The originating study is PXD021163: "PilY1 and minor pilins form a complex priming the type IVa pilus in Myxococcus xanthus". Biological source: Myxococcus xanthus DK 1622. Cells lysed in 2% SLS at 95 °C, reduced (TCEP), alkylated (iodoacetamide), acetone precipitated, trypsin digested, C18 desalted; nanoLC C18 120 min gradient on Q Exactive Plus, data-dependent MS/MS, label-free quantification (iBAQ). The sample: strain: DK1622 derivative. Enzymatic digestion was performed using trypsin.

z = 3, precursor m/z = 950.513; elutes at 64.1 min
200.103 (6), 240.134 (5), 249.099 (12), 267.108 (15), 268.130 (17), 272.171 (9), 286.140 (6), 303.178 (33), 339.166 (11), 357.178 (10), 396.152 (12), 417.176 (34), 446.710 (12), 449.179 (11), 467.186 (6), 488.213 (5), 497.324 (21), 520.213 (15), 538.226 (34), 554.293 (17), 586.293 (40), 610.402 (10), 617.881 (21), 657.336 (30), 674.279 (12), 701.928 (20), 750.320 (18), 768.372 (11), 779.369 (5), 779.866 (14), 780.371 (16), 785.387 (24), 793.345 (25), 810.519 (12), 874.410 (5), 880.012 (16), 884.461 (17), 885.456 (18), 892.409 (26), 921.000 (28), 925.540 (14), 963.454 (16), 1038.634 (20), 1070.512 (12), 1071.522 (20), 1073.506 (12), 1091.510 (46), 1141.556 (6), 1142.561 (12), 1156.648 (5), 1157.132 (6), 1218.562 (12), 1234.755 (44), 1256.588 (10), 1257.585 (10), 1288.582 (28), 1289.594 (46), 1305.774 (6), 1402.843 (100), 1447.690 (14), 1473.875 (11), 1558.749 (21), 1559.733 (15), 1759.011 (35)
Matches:
1. EHEAAPSAVAQPSTAPAPVIDTVLPKPR	0.99
Modified residues: none
Intensity explained: 57%
Cleavages seen: 18 of 27
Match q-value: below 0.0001
Precursor neutral mass: 2848.517 Da
Fragment assignments:
mz,ion
200.103,internal AQ
240.134,internal AAP
249.099,b2-H2O
267.108,b2
268.130,internal PST-H2O
272.171,y2
286.140,internal PST
357.178,internal PSTA
396.152,b3
446.710,b9²⁺
449.179,b4-H2O
467.186,b4
497.324,y4
520.213,b5-H2O
538.226,b5
554.293,internal PSAVAQ
610.402,y5
617.881,y11²⁺
701.928,y13²⁺
793.345,b8
810.519,y7
874.410,b9-H2O
880.012,y17²⁺
892.409,b9
925.540,y8
963.454,b10
1038.634,y9
1073.506,b11-H2O
1091.510,b11
1156.648,y23²⁺
1234.755,y11
1257.585,b13-H2O
1305.774,y12
1402.843,y13
1447.690,b15
1473.875,y14
1759.011,y17
Looks chimeric with: FFSGSHSPALDAAPGFDAGEVQAPADAGR (3+), giving y3 303.178, y6 586.293, b7 750.320, y8 785.387, y9 884.461, y12 1141.556, y13 1256.588